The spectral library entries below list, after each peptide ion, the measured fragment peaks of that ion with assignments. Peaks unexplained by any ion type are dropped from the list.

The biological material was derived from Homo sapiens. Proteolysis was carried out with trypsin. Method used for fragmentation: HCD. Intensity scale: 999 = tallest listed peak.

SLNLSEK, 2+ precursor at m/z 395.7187
-----
590.315:224 y5
573.284:61 y5-NH3
476.273:51 y4
363.189:165 y3
315.168:47 b3
297.156:37 b3-H2O
276.155:44 y2
258.146:73 y2-H2O
228.135:115 internal-LN
217.083:77 internal-SE
201.124:144 b2
200.140:69 internal-LN-CO
189.087:98 internal-SE-CO
173.129:999 a2
147.113:256 y1
130.087:151 y1-NH3
129.103:218 y1-H2O
102.056:52 immonium E
87.056:127 immonium N
86.097:561 immonium L/I
84.082:232 immonium K-NH3
84.045:58 immonium E-H2O
60.045:112 a1
-----
Match probability: 0.99

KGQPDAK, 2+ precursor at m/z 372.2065
-----
615.311:122 y6
526.264:126 b5
430.232:154 y4
363.694:104 parent-NH3^2
314.183:72 b3
297.157:71 b3-NH3
218.150:432 y2
200.140:66 y2-H2O
186.124:107 b2
147.113:328 y1
130.087:181 y1-NH3
129.103:929 y1-H2O
101.108:73 a1
101.072:168 immonium Q
84.082:999 immonium K-NH3
84.045:249 immonium Q-NH3
70.066:214 immonium P
-----
Match probability: 0.98

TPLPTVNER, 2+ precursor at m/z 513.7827
-----
828.459:62 y7
715.375:506 y6
618.323:67 y5
358.191:221 y6^2
312.193:110 b3
294.182:43 b3-H2O
211.145:73 internal-PL
201.124:117 internal-TV
199.108:257 b2
183.150:137 internal-PL-CO
183.113:58 internal-TV-H2O
175.119:206 y1
171.113:289 a2
102.056:191 immonium E
87.056:71 immonium N
86.097:999 immonium L/I
84.045:184 immonium E-H2O
74.061:80 a1
72.082:236 immonium V
-----
Match probability: 0.99